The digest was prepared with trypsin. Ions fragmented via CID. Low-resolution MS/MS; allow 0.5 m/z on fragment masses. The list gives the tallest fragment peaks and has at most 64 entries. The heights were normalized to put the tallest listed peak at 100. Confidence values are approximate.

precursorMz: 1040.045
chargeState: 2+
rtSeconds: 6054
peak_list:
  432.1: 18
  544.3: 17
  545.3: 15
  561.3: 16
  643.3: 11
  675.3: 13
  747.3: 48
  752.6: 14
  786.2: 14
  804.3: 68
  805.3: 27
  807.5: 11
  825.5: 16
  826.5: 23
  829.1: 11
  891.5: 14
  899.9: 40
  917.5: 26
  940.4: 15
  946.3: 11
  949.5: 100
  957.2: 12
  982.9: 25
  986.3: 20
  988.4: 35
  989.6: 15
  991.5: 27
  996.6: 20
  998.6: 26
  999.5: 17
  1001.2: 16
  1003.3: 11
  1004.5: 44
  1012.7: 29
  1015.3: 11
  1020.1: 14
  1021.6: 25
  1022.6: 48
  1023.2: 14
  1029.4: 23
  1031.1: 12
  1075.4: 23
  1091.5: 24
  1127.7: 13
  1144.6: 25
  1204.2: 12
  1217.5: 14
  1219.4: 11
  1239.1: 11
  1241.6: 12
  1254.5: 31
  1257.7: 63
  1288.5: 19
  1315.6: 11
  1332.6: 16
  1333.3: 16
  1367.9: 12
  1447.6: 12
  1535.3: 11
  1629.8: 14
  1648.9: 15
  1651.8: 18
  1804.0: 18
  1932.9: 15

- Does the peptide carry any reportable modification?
  The answer is no.

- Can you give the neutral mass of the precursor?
  2078.075 Da, which is the difference m/z − 1.00728 multiplied by 2.

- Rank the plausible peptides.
  1. DLSGLLLLYSSLGDAEGVEK (near certain, 99%)

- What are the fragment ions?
  y4 (432.1) | y5-NH3 (544.3) | y5 (561.3) | y7 (747.3) | y8 (804.3) | y8 isotope (805.3) | b8-H2O (807.5) | b8 (825.5) | y9 (917.5) | b9 (988.4) | y10 (1004.5) | precursor-H2O^2 (1031.1) | b10 (1075.4) | y11 (1091.5) | b11-H2O (1144.6) | y12 (1254.5) | b12-H2O (1257.7) | b13 (1332.6) | b14 (1447.6) | b16-H2O (1629.8) | b18 (1804.0) | b19 (1932.9)

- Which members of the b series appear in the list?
  b8, b9, b10, b13, b14, b18 and b19.